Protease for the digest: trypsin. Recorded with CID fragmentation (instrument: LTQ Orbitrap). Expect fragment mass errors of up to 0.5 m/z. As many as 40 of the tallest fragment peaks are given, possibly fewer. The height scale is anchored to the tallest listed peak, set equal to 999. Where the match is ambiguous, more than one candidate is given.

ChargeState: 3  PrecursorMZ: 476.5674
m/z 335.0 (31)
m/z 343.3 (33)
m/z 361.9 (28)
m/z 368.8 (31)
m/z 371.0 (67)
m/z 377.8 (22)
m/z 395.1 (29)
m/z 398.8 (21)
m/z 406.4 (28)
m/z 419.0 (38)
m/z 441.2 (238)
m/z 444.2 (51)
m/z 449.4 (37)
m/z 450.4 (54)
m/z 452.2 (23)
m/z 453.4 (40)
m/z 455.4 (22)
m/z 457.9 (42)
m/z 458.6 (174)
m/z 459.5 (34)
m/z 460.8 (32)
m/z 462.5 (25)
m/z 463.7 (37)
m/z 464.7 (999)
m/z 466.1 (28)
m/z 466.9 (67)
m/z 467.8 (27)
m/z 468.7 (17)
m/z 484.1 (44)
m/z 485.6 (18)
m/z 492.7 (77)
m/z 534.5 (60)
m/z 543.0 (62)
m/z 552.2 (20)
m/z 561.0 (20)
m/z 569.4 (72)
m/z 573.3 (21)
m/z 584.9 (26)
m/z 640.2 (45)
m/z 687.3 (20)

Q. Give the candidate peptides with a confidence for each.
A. QPSQQATNETAPR (prob. 99%)

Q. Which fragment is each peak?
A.
343.3 y3
444.2 y4
573.3 y5
687.3 y6
441.2 b4

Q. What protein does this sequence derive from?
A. DNA ligase (ligA, B2UL69), residues 13 to 25.

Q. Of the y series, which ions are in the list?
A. y3, y4, y5 and y6.

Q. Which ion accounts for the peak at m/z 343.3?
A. m/z 343.3 represents y3, namely the last 3 residues (APR), charge 1+.

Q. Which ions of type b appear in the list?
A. b4.